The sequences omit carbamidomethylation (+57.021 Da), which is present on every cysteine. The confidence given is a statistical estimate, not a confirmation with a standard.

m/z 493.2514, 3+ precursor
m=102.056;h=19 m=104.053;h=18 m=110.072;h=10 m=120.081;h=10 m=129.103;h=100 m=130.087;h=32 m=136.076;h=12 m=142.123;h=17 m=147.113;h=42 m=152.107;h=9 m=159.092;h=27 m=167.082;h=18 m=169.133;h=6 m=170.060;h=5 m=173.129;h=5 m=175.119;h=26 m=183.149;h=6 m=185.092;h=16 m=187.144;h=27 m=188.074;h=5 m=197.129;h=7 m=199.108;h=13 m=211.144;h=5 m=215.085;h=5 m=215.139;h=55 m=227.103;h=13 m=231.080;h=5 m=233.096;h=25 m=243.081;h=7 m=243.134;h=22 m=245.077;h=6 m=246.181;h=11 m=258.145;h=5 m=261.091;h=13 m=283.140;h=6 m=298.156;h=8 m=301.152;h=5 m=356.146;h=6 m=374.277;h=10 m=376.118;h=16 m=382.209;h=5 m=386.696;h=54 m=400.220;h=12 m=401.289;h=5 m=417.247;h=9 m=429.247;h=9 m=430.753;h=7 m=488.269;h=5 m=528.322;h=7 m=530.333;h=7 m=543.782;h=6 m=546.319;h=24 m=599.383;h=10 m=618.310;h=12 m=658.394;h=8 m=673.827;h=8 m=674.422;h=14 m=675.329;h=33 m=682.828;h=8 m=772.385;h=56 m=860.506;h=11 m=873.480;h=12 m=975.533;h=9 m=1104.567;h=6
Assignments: y1 (147.11), y2 (246.18), y3 (374.28), y5 (546.32), y6 (674.42), y7 (860.51), y7++ (430.75), y8 (975.53), y8++ (488.27), y9 (1104.57), y10++ (618.31), y11++ (682.83), b2 (243.13), y1-H2O (129.10), y1-NH3 (130.09), y5-H2O (528.32), y9-H2O++ (543.78), y11-H2O++ (673.83), a2 (215.14), internal KGD (301.15), internal MED (376.12), internal GDKV (400.22), internal KGDK (429.25), imm(E) (102.06), imm(M) (104.05), imm(W) (159.09)
Ranked matches:
#1 IEMEDWKGDKVK 99%
Modified residues: none | Chemical formula: C65H104N16O21S | Monoisotopic mass: 1476.7283 Da | Precursor error: +2.8 ppm | Matched intensity: 50% | Bonds covered: 10 of 11 | Protein's organism: Homo sapiens | Precursor neutral mass: 1476.732 Da

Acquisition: Sample: Homo sapiens. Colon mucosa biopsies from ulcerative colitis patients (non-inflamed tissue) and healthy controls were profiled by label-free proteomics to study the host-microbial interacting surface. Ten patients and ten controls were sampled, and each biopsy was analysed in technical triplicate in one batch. The sample: material: colon mucosa biopsy (sigmoid); clinical group: ulcerative colitis (non-inflamed tissue); method: nanoLC C18, Q Exactive Plus, positive DDA, label-free. How were the ions fragmented? By HCD.